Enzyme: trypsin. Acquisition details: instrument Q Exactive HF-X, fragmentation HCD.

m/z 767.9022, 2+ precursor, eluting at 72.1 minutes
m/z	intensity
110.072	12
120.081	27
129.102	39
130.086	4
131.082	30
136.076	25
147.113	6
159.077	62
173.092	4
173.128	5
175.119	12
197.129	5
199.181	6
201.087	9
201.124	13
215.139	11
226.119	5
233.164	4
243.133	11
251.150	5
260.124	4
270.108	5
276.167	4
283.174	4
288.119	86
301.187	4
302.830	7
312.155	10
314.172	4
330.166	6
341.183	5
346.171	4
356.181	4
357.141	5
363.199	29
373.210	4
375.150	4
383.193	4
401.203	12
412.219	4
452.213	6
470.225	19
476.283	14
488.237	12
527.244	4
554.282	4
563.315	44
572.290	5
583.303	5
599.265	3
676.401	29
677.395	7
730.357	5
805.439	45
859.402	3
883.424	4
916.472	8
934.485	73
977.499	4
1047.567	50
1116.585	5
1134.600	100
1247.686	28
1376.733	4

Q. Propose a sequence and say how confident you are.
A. SAELSLEELSISTR, probability 0.99

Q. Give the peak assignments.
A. 175.119 y1 +R; 276.167 y2 +T; 363.199 y3 +S; 476.283 y4 +I; 563.315 y5 +S; 676.401 y6 +L; 805.439 y7 +E; 934.485 y8 +E; 1047.567 y9 +L; 1134.600 y10 +S; 1247.686 y11 +L; 1376.733 y12 +E; 159.077 b2 +SA; 288.119 b3 +E; 401.203 b4 +L; 488.237 b5 +S; 730.357 b7 +LE; 859.402 b8 +E; 346.171 y3-NH3; 916.472 y8-H2O; 1116.585 y10-H2O; 270.108 b3-H2O; 383.193 b4-H2O; 470.225 b5-H2O; 583.303 b6-H2O; 131.082 a2; 260.124 a3; 373.210 a4; 173.092 AE-CO internal; 173.128 LS-CO internal; 201.087 AE internal; 201.124 LS internal; 215.139 EL-CO internal; 243.133 EL internal; 312.155 ELS-H2O internal; 314.172 AEL internal; 330.166 ELS internal

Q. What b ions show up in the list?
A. b2, b3, b4, b5, b7 and b8.